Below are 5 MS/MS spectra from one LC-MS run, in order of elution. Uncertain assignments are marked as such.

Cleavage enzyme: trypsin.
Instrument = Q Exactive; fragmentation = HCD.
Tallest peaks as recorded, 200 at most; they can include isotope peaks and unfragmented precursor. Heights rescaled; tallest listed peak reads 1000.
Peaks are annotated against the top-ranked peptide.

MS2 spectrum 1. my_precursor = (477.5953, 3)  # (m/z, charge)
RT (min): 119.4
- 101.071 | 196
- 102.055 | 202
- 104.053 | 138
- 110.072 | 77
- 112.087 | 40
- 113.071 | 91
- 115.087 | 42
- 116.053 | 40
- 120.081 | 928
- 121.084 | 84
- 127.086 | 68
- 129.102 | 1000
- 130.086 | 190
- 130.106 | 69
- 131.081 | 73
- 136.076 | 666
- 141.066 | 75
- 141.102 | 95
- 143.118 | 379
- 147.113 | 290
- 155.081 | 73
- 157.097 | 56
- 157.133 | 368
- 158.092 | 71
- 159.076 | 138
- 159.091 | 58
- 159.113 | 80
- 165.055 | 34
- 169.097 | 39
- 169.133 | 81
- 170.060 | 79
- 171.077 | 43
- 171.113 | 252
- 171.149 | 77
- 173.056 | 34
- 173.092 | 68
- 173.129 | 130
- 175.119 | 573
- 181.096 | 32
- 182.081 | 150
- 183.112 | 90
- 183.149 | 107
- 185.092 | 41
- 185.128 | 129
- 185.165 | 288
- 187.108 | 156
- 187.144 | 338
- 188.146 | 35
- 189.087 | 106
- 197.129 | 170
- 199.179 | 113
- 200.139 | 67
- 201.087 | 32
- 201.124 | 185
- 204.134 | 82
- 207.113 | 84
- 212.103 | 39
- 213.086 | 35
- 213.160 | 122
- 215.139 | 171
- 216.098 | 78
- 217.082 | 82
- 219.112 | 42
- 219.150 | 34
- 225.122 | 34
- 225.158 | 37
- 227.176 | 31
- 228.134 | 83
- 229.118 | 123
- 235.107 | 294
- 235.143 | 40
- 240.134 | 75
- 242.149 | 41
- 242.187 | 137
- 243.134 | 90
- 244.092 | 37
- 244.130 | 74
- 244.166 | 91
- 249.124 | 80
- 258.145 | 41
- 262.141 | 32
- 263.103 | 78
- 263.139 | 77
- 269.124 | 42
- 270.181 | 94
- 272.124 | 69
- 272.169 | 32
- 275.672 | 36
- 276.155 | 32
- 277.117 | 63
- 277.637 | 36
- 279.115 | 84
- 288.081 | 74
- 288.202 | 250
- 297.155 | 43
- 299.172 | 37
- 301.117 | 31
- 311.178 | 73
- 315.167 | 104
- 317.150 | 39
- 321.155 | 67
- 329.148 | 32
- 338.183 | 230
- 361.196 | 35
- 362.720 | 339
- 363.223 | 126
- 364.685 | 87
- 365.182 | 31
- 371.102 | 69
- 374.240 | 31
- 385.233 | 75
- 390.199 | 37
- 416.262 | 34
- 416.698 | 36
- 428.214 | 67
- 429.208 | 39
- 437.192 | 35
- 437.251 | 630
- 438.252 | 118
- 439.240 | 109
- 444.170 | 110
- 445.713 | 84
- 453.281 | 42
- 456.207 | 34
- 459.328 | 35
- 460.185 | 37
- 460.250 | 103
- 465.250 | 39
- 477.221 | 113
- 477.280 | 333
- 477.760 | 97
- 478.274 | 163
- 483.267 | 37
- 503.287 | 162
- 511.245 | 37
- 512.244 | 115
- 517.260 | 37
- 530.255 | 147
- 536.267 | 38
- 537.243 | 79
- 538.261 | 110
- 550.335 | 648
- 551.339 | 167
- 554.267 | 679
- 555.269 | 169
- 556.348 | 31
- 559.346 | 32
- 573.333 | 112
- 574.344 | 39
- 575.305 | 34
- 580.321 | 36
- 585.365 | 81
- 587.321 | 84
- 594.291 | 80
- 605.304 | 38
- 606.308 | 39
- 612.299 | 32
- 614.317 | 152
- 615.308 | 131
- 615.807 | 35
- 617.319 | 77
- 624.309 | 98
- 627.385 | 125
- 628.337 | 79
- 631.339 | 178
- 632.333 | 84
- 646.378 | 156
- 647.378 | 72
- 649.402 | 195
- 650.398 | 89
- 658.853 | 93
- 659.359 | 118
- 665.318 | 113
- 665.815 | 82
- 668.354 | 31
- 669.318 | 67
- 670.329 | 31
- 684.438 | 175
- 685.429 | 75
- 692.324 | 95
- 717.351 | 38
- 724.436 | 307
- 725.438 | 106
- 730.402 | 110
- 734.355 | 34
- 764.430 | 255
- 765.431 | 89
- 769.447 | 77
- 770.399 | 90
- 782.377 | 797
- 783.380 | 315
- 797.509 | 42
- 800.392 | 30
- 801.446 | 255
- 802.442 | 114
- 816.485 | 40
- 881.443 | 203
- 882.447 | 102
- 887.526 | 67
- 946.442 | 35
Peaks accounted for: 175.119 = y1 +R, 338.183 = y2 +Y, 437.251 = y3 +V, 550.335 = y4 +I, 275.672 = y4++, 649.402 = y5 +V, 764.430 = y6 +D, 311.178 = b2 +[Carbamidomethyl]-RP, 439.240 = b3 +Q, 554.267 = b4 +D, 277.637 = b4++, 782.377 = b6 +LD, 881.443 = b7 +V, 158.092 = y1-NH3, 321.155 = y2-NH3, 537.243 = b4-NH3, 269.124 = b4-NH3++, 101.071 = imm. Q, 112.087 = imm. R-NH3, 136.076 = imm. Y, 438.252 = y3 isotope, 551.339 = y4 isotope, 555.269 = b4 isotope, 765.431 = y6 isotope, 783.380 = b6 isotope, 882.447 = b7 isotope
Peptide candidates:
- [Carbamidomethyl]-RPQDLDVIVYR (moderate)

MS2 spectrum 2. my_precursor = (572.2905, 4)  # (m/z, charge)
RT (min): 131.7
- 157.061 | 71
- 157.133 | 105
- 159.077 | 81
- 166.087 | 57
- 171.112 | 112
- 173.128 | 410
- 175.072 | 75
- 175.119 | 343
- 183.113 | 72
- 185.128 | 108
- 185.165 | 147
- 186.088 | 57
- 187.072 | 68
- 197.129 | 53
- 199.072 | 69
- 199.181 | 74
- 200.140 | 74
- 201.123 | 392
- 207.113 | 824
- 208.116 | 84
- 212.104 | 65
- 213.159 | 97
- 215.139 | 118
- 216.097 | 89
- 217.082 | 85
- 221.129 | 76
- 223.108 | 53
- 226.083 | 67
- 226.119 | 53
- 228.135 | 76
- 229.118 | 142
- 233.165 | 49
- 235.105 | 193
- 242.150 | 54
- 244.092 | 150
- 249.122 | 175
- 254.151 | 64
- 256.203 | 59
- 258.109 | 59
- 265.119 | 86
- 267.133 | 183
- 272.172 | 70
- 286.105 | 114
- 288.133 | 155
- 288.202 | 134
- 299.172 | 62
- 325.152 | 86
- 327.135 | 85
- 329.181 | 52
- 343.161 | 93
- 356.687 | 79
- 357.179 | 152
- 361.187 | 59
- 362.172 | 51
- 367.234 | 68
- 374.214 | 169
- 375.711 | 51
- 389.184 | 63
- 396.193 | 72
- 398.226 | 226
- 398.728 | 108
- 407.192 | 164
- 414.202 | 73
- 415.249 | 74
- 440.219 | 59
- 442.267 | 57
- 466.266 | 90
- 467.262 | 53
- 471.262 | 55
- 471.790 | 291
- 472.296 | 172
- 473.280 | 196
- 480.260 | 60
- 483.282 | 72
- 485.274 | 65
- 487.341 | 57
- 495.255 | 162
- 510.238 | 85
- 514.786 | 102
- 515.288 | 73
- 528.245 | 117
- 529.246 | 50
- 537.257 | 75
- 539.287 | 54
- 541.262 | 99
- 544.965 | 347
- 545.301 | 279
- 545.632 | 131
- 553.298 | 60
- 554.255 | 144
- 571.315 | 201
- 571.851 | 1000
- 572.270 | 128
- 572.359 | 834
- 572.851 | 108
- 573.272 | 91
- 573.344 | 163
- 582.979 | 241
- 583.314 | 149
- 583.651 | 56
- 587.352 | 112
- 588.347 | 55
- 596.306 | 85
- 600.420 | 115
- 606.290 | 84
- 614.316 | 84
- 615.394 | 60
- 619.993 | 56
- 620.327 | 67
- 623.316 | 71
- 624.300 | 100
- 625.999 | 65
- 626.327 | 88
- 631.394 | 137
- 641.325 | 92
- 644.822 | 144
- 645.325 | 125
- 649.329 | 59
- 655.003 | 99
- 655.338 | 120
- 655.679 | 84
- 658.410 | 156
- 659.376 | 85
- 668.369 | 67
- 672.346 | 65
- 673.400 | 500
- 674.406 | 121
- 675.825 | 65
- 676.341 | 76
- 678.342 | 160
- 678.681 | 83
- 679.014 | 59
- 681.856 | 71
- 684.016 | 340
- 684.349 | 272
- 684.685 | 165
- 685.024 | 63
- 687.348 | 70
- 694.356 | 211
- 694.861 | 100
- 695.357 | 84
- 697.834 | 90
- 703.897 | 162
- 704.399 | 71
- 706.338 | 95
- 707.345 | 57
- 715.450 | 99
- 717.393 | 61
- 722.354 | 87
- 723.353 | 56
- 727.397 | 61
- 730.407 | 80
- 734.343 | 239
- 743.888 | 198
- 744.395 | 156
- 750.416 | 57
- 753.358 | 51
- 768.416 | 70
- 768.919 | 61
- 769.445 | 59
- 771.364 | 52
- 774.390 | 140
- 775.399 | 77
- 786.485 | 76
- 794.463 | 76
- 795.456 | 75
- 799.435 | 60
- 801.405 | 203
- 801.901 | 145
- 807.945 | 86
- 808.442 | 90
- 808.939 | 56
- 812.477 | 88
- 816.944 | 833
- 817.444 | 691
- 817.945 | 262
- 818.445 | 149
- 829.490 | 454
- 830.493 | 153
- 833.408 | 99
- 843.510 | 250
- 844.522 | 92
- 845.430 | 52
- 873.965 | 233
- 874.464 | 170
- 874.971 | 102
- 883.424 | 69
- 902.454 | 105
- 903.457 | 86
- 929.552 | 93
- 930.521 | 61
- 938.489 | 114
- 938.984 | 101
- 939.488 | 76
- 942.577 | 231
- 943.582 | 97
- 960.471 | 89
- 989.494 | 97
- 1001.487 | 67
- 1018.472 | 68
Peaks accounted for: 175.119 = y1 +R, 288.202 = y2 +L, 587.352 = y5 +DAL, 398.226 = y7++ +HA, 483.282 = y9++ +GI, 703.897 = y13++, 768.416 = y14++ +E, 816.944 = y15++ +P, 544.965 = y15+++, 873.965 = y16++ +N, 582.979 = y16+++, 938.489 = y17++ +E, 625.999 = y17+++, 655.003 = y18+++ +S, 684.016 = y19+++ +S, 235.105 = b2 +AY, 659.376 = y12-H2O++, 807.945 = y15-H2O++, 207.113 = a2, 258.109 = internal-ADA, 208.116 = a2 isotope, 398.728 = y7++ isotope, 545.301 = y15+++ isotope, 545.632 = y15+++ 2nd isotope, 583.314 = y16+++ isotope, 583.651 = y16+++ 2nd isotope, 626.327 = y17+++ isotope, 655.338 = y18+++ isotope, 684.349 = y19+++ isotope, 684.685 = y19+++ 2nd isotope, 685.024 = y19+++ 3rd isotope, 704.399 = y13++ isotope, 768.919 = y14++ isotope, 808.442 = y15-H2O++ isotope, 808.939 = y15-H2O++ 2nd isotope, 817.444 = y15++ isotope, 817.945 = y15++ 2nd isotope, 818.445 = y15++ 3rd isotope, 874.464 = y16++ isotope, 874.971 = y16++ 2nd isotope, 938.984 = y17++ isotope, 939.488 = y17++ 2nd isotope
Peptide candidates:
- AYSSENPEAVRDGIHADALLR picked at isotope +2 (very high)
Molecular formula: C97H154N30O34
Theoretical neutral mass: 2283.1244 Da

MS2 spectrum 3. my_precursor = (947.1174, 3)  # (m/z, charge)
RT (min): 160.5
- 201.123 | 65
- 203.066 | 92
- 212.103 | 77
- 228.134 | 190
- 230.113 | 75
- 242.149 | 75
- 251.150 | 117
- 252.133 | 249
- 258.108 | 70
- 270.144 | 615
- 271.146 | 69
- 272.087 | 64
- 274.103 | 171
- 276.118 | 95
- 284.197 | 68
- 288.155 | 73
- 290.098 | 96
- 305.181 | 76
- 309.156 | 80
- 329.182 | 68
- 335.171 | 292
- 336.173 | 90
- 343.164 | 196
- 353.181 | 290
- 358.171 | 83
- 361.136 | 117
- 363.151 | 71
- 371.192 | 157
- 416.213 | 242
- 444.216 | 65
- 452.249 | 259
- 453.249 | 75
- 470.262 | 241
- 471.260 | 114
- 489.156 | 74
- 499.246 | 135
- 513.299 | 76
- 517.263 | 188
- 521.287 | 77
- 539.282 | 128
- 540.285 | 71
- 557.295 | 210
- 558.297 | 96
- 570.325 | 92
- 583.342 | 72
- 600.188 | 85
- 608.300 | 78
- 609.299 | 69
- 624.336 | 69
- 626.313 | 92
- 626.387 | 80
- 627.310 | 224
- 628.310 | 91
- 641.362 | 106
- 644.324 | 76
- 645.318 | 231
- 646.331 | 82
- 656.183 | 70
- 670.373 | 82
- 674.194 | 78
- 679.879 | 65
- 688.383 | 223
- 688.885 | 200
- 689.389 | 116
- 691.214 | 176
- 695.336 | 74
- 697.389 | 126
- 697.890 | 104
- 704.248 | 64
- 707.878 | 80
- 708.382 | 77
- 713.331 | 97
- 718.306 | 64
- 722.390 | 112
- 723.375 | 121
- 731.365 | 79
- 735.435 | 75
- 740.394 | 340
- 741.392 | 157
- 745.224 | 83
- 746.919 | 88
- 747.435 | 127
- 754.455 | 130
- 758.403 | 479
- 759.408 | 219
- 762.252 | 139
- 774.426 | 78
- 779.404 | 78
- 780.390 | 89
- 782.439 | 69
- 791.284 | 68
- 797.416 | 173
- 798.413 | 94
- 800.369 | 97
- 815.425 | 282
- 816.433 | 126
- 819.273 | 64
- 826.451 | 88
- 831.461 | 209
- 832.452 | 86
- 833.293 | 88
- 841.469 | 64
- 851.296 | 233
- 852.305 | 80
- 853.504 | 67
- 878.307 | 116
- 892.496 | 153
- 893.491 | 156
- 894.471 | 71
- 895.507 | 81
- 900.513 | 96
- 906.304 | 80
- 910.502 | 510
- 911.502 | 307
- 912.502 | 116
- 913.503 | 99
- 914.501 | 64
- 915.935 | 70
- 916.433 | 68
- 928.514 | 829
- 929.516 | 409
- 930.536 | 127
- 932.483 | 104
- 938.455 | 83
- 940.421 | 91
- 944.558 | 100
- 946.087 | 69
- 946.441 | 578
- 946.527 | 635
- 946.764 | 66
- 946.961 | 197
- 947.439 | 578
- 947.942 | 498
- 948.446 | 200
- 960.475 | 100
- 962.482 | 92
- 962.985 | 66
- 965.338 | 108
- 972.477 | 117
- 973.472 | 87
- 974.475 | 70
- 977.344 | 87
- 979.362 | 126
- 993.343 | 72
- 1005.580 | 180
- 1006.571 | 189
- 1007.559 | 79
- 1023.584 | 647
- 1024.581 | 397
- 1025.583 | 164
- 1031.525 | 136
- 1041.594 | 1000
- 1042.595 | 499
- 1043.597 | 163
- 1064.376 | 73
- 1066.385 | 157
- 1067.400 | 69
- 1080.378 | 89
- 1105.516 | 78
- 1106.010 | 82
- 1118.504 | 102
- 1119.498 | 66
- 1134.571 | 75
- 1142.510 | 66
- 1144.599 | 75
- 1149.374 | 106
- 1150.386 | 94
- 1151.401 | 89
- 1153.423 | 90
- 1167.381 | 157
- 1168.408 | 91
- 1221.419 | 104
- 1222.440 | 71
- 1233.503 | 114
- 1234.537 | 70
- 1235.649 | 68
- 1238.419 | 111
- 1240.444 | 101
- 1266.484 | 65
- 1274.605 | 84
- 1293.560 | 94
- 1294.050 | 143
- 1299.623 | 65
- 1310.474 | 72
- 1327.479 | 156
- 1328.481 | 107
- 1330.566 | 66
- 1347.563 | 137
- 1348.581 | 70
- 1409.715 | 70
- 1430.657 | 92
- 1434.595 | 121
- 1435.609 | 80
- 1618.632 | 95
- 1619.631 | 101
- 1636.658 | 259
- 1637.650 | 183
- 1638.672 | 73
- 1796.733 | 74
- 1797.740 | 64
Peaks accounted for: 276.118 = y3 +DAA, 363.151 = y4 +S, 851.296 = y9, 979.362 = y10 +Q, 1066.385 = y11 +S, 1153.423 = y12 +S, 1240.444 = y13 +S, 1327.479 = y14 +S, 1796.733 = y19, 288.155 = b3 +STV, 416.213 = b4 +Q, 517.263 = b5 +T, 645.318 = b6 +Q, 758.403 = b7 +L, 815.425 = b8 +G, 928.514 = b9 +L, 1041.594 = b10 +L, 258.108 = y3-H2O, 833.293 = y9-H2O, 1222.440 = y13-H2O, 1310.474 = y14-NH3, 270.144 = b3-H2O, 499.246 = b5-H2O, 627.310 = b6-H2O, 740.394 = b7-H2O, 797.416 = b8-H2O, 910.502 = b9-H2O, 1023.584 = b10-H2O, 900.513 = a9, 946.441 = parent+++, 201.123 = internal-TV, 203.066 = internal-SD, 212.103 = internal-QT-H2O, 228.134 = internal-VQ, 230.113 = internal-QT, 242.149 = internal-QL, 272.087 = internal-SSD-H2O, 274.103 = internal-SDA, 284.197 = internal-LGL, 290.098 = internal-SSD, 329.182 = internal-TVQ, 358.171 = internal-QTQ, 361.136 = internal-SSDA, 371.192 = internal-PATT, 470.262 = internal-PATTV, 557.295 = internal-PATTVS, 271.146 = b3-H2O isotope, 558.297 = internal-PATTVS isotope, 628.310 = b6-H2O isotope, 741.392 = b7-H2O isotope, 759.408 = b7 isotope, 798.413 = b8-H2O isotope, 816.433 = b8 isotope, 852.305 = y9 isotope, 911.502 = b9-H2O isotope, 912.502 = b9-H2O 2nd isotope, 913.503 = b9-H2O 3rd isotope, 929.516 = b9 isotope, 1024.581 = b10-H2O isotope, 1025.583 = b10-H2O 2nd isotope, 1042.595 = b10 isotope, 1043.597 = b10 2nd isotope, 1328.481 = y14 isotope, 1797.740 = y19 isotope
Peptide candidates:
- STVQTQLGLLPATTVSSSSQGDDNSSDAA picked at isotope +2 (very high)
Molecular formula: C114H189N33O51
Theoretical neutral mass: 2836.3210 Da

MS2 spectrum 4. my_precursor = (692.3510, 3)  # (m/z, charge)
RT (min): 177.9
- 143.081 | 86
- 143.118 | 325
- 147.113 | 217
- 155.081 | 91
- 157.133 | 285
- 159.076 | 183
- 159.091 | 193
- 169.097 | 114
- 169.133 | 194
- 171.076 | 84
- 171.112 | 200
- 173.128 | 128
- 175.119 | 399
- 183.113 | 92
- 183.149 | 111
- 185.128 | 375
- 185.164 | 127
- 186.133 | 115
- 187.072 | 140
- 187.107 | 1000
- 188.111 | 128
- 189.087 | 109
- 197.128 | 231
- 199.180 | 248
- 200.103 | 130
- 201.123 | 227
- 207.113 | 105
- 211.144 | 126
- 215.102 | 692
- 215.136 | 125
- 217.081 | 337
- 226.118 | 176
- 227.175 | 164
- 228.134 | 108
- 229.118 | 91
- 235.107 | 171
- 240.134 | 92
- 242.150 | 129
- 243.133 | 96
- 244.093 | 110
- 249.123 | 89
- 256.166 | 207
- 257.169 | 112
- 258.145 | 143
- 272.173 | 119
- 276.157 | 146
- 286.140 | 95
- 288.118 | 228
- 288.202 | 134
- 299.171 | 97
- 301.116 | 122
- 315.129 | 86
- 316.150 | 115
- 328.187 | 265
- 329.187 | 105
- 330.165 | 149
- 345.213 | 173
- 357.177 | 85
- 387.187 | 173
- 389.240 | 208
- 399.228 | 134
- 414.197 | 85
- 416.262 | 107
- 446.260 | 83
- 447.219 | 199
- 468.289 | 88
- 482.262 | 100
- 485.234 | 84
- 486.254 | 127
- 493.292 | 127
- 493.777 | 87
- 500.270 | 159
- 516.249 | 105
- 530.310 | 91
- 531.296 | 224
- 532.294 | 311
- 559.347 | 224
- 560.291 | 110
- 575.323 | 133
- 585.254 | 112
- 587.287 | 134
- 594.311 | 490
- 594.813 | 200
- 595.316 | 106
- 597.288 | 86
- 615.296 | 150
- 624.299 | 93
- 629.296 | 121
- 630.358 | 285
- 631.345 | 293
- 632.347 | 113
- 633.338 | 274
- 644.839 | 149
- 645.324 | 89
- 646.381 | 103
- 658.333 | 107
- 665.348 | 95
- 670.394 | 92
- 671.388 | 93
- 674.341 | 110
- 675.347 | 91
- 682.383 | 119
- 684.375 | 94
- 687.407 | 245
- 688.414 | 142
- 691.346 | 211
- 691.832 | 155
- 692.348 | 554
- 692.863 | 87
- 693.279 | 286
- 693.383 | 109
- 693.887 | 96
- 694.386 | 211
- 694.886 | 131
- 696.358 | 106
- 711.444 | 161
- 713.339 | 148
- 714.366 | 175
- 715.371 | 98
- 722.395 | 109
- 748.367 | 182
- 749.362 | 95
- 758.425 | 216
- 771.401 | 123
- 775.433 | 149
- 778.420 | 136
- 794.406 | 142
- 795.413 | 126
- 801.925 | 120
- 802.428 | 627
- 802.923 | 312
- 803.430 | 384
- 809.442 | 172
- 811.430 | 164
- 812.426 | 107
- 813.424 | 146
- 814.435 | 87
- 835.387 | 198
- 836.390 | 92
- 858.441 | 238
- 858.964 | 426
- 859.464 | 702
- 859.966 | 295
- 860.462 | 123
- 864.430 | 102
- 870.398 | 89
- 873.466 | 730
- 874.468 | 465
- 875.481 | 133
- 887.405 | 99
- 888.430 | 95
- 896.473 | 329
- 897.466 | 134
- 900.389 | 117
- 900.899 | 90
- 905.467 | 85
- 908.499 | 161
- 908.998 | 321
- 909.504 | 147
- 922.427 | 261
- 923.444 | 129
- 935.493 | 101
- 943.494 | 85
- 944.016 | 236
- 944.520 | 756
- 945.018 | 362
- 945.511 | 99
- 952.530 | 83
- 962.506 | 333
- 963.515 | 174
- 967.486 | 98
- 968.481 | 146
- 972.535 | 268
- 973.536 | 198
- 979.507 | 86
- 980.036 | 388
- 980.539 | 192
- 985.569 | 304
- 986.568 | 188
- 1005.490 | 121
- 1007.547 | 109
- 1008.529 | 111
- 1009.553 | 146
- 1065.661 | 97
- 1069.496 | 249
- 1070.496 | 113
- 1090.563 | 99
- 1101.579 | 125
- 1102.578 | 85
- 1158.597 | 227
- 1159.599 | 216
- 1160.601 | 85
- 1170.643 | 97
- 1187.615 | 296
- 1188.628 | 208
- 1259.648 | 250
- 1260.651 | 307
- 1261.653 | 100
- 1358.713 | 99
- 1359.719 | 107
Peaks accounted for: 175.119 = y1 +R, 288.202 = y2 +L, 416.262 = y3 +Q, 531.296 = y4 +D, 630.358 = y5 +V, 758.425 = y6 +Q, 905.467 = y7 +F, 962.506 = y8 +G, 1090.563 = y9 +Q, 1187.615 = y10 +P, 594.311 = y10++, 644.839 = y11++ +T, 217.081 = b2 +SE, 330.165 = b3 +L, 516.249 = b4 +W, 587.287 = b5 +A, 399.228 = y3-NH3, 771.401 = y14-NH3++, 864.430 = y15-NH3++, 870.398 = b8-NH3, 189.087 = a2, 159.091 = imm. W, 594.813 = y10++ isotope, 595.316 = y10++ 2nd isotope, 963.515 = y8 isotope, 1188.628 = y10 isotope
Peptide candidates:
- SELWAAQTPQGFQVDQLR picked at isotope +1 (very high)
Molecular formula: C92H140N26O29
Theoretical neutral mass: 2073.0280 Da

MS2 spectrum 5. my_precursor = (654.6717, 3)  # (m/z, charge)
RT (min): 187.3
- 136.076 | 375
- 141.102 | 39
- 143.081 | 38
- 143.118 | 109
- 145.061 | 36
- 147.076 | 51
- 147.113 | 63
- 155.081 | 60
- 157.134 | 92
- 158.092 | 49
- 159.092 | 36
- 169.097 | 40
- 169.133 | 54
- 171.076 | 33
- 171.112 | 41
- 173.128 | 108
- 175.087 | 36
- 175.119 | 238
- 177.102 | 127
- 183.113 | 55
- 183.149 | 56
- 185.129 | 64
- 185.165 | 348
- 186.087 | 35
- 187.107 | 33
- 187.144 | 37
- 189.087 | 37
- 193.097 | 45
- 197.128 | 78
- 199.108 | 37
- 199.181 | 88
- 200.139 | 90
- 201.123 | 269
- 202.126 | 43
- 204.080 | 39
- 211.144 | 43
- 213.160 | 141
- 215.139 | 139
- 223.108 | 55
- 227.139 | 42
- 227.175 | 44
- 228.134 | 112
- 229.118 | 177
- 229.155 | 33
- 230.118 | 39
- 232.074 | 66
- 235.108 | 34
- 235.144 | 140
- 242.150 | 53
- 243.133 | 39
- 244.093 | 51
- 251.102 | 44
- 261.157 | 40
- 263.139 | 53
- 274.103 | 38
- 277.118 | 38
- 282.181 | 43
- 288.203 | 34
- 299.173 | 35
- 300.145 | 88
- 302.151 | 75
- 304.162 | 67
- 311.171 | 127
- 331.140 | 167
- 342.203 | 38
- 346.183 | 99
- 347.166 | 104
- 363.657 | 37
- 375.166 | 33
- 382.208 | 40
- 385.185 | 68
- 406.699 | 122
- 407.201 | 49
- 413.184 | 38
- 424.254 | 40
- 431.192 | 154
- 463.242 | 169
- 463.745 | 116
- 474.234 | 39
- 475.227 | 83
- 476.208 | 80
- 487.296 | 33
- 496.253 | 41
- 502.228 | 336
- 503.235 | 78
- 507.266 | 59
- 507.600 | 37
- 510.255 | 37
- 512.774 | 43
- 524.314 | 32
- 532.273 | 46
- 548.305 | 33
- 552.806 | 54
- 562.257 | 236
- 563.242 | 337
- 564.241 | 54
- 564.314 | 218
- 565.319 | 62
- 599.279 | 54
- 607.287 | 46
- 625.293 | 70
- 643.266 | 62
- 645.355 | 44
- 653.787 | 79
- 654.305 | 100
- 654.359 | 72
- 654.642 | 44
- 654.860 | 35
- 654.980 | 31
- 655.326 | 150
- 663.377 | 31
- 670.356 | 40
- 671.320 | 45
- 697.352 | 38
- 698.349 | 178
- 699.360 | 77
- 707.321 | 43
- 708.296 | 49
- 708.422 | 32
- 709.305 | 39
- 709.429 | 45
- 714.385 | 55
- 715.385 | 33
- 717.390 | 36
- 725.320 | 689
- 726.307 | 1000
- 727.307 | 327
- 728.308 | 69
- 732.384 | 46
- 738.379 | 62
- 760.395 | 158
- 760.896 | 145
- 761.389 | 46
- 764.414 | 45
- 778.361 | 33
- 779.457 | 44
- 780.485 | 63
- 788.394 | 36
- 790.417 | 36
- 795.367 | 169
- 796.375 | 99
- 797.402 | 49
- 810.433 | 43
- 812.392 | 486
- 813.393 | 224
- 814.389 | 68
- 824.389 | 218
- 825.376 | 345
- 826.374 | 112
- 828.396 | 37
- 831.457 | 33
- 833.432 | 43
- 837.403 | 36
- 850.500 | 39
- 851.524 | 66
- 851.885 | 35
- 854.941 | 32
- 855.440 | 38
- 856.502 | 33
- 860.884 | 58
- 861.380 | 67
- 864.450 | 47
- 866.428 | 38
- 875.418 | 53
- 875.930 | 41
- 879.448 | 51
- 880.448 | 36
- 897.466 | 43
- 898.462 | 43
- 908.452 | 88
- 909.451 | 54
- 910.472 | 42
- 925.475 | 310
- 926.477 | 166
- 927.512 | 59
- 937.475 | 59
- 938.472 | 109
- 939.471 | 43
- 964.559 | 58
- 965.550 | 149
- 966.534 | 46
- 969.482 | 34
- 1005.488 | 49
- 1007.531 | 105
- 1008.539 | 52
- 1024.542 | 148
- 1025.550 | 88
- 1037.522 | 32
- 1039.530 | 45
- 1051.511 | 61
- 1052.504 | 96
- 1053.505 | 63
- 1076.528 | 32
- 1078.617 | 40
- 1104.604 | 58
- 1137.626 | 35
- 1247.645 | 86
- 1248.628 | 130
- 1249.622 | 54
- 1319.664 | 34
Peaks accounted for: 175.119 = y1 +R, 347.166 = y3 +GN[Deamidated], 476.208 = y4 +E, 563.242 = y5 +S, 726.307 = y6 +Y, 363.657 = y6++, 825.376 = y7 +V, 413.184 = y7++, 938.472 = y8 +L, 1052.504 = y9 +N, 1248.628 = y11 +PV, 1319.664 = y12 +A, 875.418 = y16++, 213.160 = b2 +LV, 714.385 = b7, 1024.542 = b10 +PVN, 1137.626 = b11 +L, 158.092 = y1-NH3, 708.296 = y6-H2O, 866.428 = y16-H2O++, 1007.531 = b10-NH3, 185.165 = a2, 274.103 = internal-SEG, 302.151 = internal-PGF, 311.171 = internal-PVN, 382.208 = internal-APVN, 424.254 = internal-PVNL, 431.192 = internal-PGFE, 502.228 = internal-PGFEA, 599.279 = internal-PGFEAP, 136.076 = imm. Y, 503.235 = internal-PGFEA isotope, 564.241 = y5 isotope, 709.305 = y6-H2O isotope, 715.385 = b7 isotope, 727.307 = y6 isotope, 728.308 = y6 2nd isotope, 826.374 = y7 isotope, 939.471 = y8 isotope, 1008.539 = b10-NH3 isotope, 1025.550 = b10 isotope, 1053.505 = y9 isotope, 1249.622 = y11 isotope
Peptide candidates:
- LVPGFEAPVNLVYSEGN[Deamidated]R (low)
- LVPGFEAPVN[Deamidated]LVYSEGNR (low)
Same sequence; the site is what is uncertain.